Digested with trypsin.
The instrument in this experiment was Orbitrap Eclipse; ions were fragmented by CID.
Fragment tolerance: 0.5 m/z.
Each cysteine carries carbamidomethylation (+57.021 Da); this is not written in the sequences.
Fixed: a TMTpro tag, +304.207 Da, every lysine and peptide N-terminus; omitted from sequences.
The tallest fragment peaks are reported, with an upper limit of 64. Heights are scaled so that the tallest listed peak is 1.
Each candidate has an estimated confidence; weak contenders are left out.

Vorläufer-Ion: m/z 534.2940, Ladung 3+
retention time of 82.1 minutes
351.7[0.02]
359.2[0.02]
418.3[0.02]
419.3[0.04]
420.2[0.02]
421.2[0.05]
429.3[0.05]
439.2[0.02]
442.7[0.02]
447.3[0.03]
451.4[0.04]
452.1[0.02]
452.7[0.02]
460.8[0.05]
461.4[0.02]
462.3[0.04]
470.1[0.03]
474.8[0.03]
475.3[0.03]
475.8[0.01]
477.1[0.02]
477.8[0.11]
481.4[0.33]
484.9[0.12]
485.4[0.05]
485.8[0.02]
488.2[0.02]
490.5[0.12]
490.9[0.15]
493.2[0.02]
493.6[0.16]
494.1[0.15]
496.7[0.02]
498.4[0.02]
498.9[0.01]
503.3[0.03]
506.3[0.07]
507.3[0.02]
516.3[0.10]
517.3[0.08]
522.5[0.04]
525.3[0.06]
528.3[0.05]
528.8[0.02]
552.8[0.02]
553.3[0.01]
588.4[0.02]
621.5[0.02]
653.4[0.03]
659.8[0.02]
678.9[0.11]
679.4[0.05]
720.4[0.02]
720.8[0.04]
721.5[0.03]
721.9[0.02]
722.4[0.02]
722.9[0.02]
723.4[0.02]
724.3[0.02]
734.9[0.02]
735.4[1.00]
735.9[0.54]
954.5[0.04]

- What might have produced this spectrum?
  AVLECAGVHDIL
Confidence: firm
Lower-ranked matches: none

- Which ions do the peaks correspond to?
  - 653.4: y6
- 475.3: b2
- 621.5: b9++
- 678.9: b10++
- 735.4: b11++
- 447.3: a2

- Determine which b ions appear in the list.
  b2, b9, b10 and b11.

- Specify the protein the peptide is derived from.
  Small ribosomal subunit protein uS5 (rpsE, A0ABY3WLP6), residues 136 to 147.